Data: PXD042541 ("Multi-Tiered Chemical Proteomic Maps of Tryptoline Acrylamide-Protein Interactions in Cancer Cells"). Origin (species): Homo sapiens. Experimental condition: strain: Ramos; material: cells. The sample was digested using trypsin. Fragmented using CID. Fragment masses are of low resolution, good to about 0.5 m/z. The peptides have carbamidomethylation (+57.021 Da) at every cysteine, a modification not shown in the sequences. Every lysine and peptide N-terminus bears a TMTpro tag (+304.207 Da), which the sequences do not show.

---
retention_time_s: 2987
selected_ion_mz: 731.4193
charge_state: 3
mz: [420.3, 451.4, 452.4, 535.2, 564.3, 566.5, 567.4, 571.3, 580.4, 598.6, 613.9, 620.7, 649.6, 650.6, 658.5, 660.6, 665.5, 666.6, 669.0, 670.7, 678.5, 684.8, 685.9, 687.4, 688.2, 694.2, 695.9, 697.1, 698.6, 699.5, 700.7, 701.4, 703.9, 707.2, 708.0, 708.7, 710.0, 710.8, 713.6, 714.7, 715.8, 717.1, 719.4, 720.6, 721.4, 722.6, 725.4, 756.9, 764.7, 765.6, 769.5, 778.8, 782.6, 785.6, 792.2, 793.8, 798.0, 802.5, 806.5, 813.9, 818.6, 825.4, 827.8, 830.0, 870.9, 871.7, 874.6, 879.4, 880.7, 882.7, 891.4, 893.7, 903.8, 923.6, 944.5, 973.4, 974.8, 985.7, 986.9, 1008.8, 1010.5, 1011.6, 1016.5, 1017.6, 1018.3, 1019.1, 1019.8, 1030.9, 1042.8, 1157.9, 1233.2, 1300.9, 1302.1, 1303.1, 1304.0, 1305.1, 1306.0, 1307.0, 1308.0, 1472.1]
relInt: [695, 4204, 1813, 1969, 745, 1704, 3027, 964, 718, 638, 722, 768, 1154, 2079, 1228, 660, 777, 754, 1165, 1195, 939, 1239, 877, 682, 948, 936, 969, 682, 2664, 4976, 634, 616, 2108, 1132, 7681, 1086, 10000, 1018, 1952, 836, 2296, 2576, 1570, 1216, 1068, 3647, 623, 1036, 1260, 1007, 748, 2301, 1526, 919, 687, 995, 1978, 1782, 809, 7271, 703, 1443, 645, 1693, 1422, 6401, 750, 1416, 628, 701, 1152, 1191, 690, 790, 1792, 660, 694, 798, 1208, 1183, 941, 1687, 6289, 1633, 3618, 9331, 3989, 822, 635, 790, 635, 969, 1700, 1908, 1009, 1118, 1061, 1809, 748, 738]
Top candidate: FDGKNEDLVDK 99%
Mods: only the fixed ones; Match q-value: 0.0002; From protein: Ubiquitin thioesterase otulin (OTULIN, Q96BN8); Location: 177-187; Taxon: Homo sapiens
Identified fragments:
708.0,b7^2+
813.9,y9^2+
451.4,y1
567.4,b2
778.8,y4
650.6,b6^2+
566.5,y2
764.7,b8^2+
893.7,y5
665.5,y3